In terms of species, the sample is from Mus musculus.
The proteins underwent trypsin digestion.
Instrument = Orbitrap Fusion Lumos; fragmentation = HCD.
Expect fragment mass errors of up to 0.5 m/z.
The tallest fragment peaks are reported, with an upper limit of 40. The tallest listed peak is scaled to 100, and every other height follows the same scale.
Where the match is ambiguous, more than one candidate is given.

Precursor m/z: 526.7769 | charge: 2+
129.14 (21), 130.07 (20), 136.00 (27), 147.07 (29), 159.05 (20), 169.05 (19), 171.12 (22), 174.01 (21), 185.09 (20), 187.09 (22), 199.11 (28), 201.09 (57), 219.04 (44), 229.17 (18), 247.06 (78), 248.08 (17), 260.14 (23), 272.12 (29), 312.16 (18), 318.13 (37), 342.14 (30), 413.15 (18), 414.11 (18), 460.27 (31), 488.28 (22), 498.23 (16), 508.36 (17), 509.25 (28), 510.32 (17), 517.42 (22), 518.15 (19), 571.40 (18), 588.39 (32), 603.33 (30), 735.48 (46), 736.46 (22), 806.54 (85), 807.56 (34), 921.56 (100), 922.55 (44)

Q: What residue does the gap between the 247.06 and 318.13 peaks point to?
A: The gap is 71.07, which matches alanine (A), residue mass 71.04.

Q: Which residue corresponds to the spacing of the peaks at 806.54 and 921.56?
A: Taking the difference yields 115.02, in agreement with aspartate (D), residue mass 115.03.

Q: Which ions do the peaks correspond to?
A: 147.07 (y1), 260.14 (y2), 460.27 (y4), 588.39 (y5), 735.48 (y6), 806.54 (y7), 921.56 (y8), 247.06 (b2), 318.13 (b3), 129.14 (y1-18), 571.40 (y5-17), 229.17 (b2-18), 219.04 (a2), 736.46 (y6 13C), 807.56 (y7 13C), 922.55 (y8 13C)

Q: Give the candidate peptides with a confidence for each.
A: MDAFQSILK
ID confidence: 99%

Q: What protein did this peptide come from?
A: Calcium homeostasis modulator protein 5 (Calhm5, Q8R100), residues 1 to 9.